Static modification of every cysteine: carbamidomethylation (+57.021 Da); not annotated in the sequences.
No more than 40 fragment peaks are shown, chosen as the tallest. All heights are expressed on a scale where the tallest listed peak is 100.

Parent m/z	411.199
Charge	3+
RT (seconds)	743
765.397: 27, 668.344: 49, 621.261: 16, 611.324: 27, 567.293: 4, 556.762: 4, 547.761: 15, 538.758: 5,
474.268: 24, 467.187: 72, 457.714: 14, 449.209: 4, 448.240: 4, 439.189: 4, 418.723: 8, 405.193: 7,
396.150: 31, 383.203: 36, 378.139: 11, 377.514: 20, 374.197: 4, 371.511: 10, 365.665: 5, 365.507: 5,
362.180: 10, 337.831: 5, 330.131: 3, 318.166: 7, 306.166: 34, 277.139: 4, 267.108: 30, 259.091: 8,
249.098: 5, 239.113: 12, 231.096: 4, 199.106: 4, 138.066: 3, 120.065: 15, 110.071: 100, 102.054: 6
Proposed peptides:
  HEEAPGHRPTT, probability 99%
Bond coverage: 9 of 10; Protein match: Cysteine and glycine-rich protein 1 (CSRP1, P21291)
Peak identities: {"y1": 120.07, "y3": 318.17, "y4": 474.27, "y5": 611.32, "y5²⁺": 306.17, "y6": 668.34, "y7": 765.40, "y7²⁺": 383.20, "y8²⁺": 418.72, "y10²⁺": 547.76, "b2": 267.11, "b3": 396.15, "b4": 467.19, "b6": 621.26, "b8²⁺": 457.71, "b10²⁺": 556.76, "y1-H2O": 102.05, "y7-H2O²⁺": 374.20, "y10-H2O²⁺": 538.76, "b2-H2O": 249.10, "b3-H2O": 378.14, "a2": 239.11, "a4": 439.19, "precursor-H2O³⁺": 405.19, "int. PT": 199.11, "int. EE-CO": 231.10, "int. EE": 259.09, "int. EEA": 330.13, "int. PGHR": 448.24, "immonium H": 110.07}

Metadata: The sample was obtained from Homo sapiens. Fragmentation was carried out by HCD.